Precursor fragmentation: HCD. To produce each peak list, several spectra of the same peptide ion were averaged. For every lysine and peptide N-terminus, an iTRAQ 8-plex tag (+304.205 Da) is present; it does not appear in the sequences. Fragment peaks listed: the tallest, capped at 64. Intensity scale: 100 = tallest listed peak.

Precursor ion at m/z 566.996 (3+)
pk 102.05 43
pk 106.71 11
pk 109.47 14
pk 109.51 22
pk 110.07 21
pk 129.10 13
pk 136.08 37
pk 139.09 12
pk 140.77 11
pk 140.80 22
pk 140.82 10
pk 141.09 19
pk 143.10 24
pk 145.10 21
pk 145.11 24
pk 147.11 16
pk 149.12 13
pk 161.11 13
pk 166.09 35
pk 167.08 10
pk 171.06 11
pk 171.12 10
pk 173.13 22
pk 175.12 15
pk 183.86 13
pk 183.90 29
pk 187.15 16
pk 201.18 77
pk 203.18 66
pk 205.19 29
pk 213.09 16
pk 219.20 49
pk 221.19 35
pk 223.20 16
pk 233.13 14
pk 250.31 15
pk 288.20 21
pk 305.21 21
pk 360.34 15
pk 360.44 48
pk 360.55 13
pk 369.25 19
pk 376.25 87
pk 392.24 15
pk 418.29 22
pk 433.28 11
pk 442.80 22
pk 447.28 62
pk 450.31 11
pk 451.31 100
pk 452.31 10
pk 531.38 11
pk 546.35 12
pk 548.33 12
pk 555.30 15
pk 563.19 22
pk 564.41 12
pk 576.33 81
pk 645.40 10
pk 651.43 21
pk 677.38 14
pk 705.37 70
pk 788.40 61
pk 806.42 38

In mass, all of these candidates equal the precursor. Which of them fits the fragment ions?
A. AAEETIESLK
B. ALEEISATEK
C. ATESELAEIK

Choice A (AAEETIESLK). The counts of b and y ions that match are 8 for A, 2 for B and 3 for C.

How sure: 0.99
Matched peaks:
451.31 → y1
564.41 → y2
651.43 → y3
376.25 → b1
447.28 → b2
576.33 → b3
705.37 → b4
806.42 → b5
788.40 → b5-H2O
548.33 → a3
102.05 → imm(E)
305.21 → cleaved tag
452.31 → y1 13C